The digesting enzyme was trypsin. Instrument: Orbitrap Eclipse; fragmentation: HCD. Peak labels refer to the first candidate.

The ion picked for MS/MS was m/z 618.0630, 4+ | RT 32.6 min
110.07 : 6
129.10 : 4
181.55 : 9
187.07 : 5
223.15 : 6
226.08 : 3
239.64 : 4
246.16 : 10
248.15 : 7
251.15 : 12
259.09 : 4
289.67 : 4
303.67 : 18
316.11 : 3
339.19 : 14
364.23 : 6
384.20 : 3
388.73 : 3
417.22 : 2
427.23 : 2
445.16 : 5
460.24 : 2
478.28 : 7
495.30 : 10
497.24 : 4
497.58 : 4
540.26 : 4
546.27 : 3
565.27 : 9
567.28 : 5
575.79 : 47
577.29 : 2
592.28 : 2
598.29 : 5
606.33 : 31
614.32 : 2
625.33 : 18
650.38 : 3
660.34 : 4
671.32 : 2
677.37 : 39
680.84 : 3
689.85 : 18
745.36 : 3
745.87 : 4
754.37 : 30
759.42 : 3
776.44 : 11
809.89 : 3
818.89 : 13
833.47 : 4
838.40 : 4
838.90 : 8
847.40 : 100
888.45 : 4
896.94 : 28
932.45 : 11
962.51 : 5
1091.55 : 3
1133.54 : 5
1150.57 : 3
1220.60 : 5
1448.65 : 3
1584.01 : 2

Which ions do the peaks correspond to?
847.40 y14²⁺, 575.79 y9²⁺, 677.37 b6, 606.33 b5, 754.37 y12²⁺, 896.94 y15²⁺, 689.85 y11²⁺, 303.67 b5²⁺, 625.33 y10²⁺, 339.19 b6²⁺, 818.89 y13²⁺, 251.15 b2, 932.45 y16²⁺, 776.44 b7, 246.16 y2, 565.27 y14³⁺, 838.90 y14-NH3²⁺, 478.28 b4, 110.07 immonium H, 364.23 b3, 223.15 a2, 962.51 b9, 445.16 int GEEE, 567.28 y9-NH3²⁺, 598.29 y15³⁺, 1220.60 b11, 187.07 int GE, 1133.54 y9-NH3, 259.09 int EE, 745.87 y12-H2O²⁺ M+1, 239.64 b4²⁺, 680.84 y11-H2O²⁺, 759.42 b7-NH3, 745.36 y12-H2O²⁺, 384.20 y9³⁺, 546.27 y13³⁺, 1150.57 y9, 809.89 y13-H2O²⁺, 316.11 int GEE, 388.73 b7²⁺, 1091.55 b10, 460.24 y11³⁺, 427.23 int LNQA, 417.22 y10³⁺

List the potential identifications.
HLLNQAVGEEEVPKC(+57.02)SFREAR (prob. 99%)

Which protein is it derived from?
Nuclear speckle splicing regulatory protein 1 (NSRP1, Q9H0G5), residues 186 to 206.

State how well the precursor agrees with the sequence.
The deviation from the calculated m/z of 618.0630 is -0.1 ppm.

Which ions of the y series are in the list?
y2, y9, y10, y11, y12, y13, y14, y15 and y16.